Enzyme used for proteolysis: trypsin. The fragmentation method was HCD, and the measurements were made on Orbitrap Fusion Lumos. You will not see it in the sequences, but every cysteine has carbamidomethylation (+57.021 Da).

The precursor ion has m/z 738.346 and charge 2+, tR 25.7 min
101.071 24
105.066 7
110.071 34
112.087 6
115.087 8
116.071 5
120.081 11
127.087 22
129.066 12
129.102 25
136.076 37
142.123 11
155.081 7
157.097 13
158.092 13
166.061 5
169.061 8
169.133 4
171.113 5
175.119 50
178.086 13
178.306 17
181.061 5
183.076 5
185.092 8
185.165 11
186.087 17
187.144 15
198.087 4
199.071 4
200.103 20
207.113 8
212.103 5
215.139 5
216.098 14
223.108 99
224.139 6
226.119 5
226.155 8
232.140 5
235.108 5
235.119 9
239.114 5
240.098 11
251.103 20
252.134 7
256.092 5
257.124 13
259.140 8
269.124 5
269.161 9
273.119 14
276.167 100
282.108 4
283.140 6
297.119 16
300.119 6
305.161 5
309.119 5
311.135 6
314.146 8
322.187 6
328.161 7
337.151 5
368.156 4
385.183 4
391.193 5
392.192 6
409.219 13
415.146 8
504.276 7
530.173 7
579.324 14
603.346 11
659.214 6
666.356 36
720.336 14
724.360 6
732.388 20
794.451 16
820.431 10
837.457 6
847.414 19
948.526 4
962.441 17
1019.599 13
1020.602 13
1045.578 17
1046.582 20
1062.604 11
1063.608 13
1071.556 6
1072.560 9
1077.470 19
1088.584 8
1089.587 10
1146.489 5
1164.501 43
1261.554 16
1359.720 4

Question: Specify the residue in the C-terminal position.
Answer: Arginine, symbol R.

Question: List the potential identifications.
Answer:
#1 ITPSDDDEVLDTR, probability 99%

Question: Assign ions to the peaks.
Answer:
- 175.119: y1
- 276.167: y2
- 391.193: y3
- 504.276: y4
- 603.346: y5
- 732.388: y6
- 847.414: y7
- 962.441: y8
- 1077.470: y9
- 1164.501: y10
- 1261.554: y11
- 215.139: b2
- 158.092: y1-NH3
- 259.140: y2-NH3
- 1146.489: y10-H2O
- 187.144: a2
- 282.108: PSD-H2O internal
- 300.119: PSD internal
- 415.146: PSDD internal
- 530.173: PSDDD internal
- 659.214: PSDDDE internal
- 112.087: R-NH3 immonium

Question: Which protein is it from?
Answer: Calponin-homology (CH) domain-containing protein (O3P69_019218, A0AAW0SWZ8), residues 594 to 606.

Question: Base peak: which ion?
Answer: m/z 276.167 is labelled y2, which refers to the last 2 residues (TR), charge 1+.